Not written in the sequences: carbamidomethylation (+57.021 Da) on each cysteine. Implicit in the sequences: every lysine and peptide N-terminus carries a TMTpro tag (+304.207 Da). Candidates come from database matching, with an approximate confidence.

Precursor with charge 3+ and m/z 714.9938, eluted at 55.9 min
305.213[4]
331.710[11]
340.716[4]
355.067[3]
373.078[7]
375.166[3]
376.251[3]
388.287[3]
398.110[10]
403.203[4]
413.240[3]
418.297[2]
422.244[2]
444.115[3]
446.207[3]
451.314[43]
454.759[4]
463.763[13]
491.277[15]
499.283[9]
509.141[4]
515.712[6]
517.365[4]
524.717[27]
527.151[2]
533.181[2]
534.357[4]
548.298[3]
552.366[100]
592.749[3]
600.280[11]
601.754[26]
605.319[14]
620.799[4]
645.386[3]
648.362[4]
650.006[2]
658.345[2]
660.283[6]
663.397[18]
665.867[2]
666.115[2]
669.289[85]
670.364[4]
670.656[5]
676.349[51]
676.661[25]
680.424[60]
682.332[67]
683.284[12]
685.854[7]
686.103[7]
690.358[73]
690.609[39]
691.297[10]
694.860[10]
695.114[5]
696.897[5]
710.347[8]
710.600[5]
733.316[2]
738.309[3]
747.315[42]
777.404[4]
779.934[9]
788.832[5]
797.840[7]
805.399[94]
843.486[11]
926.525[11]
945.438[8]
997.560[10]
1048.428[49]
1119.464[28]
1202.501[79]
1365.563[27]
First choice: ADGGAEY(+79.97)AT(+79.97)YQTK (99%)
Elemental formula: C75[13C]14H139N17[15N]4O35P2 | Intensity explained: 56% | Bonds covered: 11 of 12 | Observed mass: 2141.960 Da | Order not fixed by the main ion series: A5-E6
Annotated peaks: 305.213 intact tag, 331.710 y3-H2O²⁺, 340.716 y3²⁺, 355.067 internal EY(+79.97)-H2O, 373.078 internal EY(+79.97), 376.251 b1, 413.240 y4-H2O²⁺, 422.244 y4²⁺, 444.115 internal AEY(+79.97), 451.314 y1, 463.763 y5-H3PO4²⁺, 491.277 b2, 499.283 y6-H3PO4²⁺, 534.357 y2-H2O, 548.298 b3, 552.366 y2, 605.319 b4, 620.799 y7-H3PO4²⁺, 658.345 b5-H2O, 663.397 y3-NH3, 680.424 y3, 682.332 p-H3PO4³⁺, 777.404 a6, 805.399 b6, 843.486 y4, 926.525 y5-H3PO4, 997.560 y6-H3PO4, 1048.428 b7, 1119.464 b8, 1202.501 b9-H3PO4, 1365.563 b10-H3PO4

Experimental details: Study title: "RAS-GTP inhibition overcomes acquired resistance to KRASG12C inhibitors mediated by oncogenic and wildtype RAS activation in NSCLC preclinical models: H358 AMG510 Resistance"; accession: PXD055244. Taxon: Homo sapiens. Experimental condition: strain: NCI-H358; material: cells; mixed: parental and AMG510-resistant cells, untreated or AMG510-treated, 3 replicates each. Proteins were cut into peptides with trypsin. Tandem mass spectra were obtained on Q Exactive.